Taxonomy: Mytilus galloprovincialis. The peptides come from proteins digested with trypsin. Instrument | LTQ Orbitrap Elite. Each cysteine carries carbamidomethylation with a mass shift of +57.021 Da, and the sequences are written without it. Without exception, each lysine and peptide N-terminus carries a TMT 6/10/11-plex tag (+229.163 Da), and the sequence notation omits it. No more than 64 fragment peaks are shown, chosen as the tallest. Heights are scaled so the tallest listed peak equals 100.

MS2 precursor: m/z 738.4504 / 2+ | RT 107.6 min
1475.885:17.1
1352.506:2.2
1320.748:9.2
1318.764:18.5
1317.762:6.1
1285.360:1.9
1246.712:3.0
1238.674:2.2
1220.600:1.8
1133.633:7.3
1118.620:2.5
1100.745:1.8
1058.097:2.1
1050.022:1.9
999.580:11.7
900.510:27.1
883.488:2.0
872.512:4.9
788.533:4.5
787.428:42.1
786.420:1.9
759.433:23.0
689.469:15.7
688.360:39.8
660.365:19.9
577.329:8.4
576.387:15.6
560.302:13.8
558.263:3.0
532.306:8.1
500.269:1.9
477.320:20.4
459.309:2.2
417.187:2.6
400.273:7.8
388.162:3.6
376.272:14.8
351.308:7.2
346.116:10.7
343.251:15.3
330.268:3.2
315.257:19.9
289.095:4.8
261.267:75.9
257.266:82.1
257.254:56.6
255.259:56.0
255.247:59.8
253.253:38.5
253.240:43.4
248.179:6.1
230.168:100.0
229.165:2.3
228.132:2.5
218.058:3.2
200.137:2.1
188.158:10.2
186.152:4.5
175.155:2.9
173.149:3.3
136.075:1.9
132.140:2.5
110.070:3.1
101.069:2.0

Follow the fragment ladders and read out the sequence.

With m/z 738.4504 and charge 2+, the precursor has a neutral mass of 1474.886 Da.

Reading the y ions from the C-terminus, with water plus a proton (19.018) as the start:
y1 376.272: +357.254 = K(+229.16)
y2 477.320: +101.048 = T
y3 576.387: +99.067 = V
y4 689.469: +113.082 = L/I
y5 788.533: +99.064 = V
MH+ minus the last y ion: 687.36 = a stretch that the mass alone does not identify

b ions in order from the N-terminus, measured from a proton (1.007):
b1 343.251: +342.244 = L/I with the terminal +229.16
b2 400.273: +57.022 = G
b3 560.302: +160.029 = C(+57.02)
b4 688.360: +128.058 = Q
b5 787.428: +99.068 = V
b6 900.510: +113.082 = L/I
b7 999.580: +99.070 = V
From the last b ion to the whole peptide (MH+ - H2O): 458.30 = a gap that fits K(+229.16) + T (order open)

The peptide that matches is LGCQVIVTK, with a calculated mass of 1474.895 Da. The steps do not tell L from I, so the letters chosen there are not shown by the ladders.

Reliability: 99%
Peak annotations: 101.069: imm(Q), 230.168: cleaved tag, 315.257: a1, 343.251: b1, 346.116: int. GCQ, 376.272: y1, 388.162: int. CQV, 400.273: b2, 459.309: y2-18, 477.320: y2, 532.306: a3, 560.302: b3, 576.387: y3, 660.365: a4, 688.360: b4, 689.469: y4, 759.433: a5, 787.428: b5, 788.533: y5, 872.512: a6, 883.488: b6-17, 900.510: b6, 999.580: b7, 1475.885: prec